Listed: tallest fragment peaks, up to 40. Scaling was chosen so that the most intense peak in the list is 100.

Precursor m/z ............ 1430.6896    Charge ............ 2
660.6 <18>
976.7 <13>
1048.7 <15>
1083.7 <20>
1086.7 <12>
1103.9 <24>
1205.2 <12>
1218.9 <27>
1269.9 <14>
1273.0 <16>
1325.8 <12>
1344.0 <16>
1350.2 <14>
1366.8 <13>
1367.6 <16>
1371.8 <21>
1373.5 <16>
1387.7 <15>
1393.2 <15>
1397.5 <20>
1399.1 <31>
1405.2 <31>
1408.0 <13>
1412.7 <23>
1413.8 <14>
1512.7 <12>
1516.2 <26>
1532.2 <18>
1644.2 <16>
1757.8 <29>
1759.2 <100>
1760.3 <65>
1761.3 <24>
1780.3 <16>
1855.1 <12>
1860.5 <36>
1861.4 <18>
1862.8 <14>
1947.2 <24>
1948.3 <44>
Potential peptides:
1) APADSTLEQSTPEQSVDQTTIVDLGEK with an M+1 precursor - 0.40
2) APADSTLEQSTPEQ[Deamidated]SVDQTTIVDLGEK - 0.10
Either deamidation, or the instrument picked a heavier isotope.
Observed mass: 2859.365 Da (M+1 peak)
Peak identities (first sequence): y6 at 660.6, y10 at 1103.9, y11 at 1218.9, y13 at 1405.2, y16 at 1759.2, y18 at 1947.2, b11-18 at 1083.7, y16 M+1 at 1760.3

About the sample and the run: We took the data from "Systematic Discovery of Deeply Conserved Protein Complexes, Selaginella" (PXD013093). Origin (species): Selaginella moellendorffii. Conditions of this sample: run type: fraction series; material: green tissue; extract: native protein extract, size exclusion chromatography; fraction: SEC fraction 05. For digestion, trypsin was used. Mass spectrometer: Orbitrap Fusion Lumos. Low-resolution MS/MS; allow 0.5 m/z on fragment masses.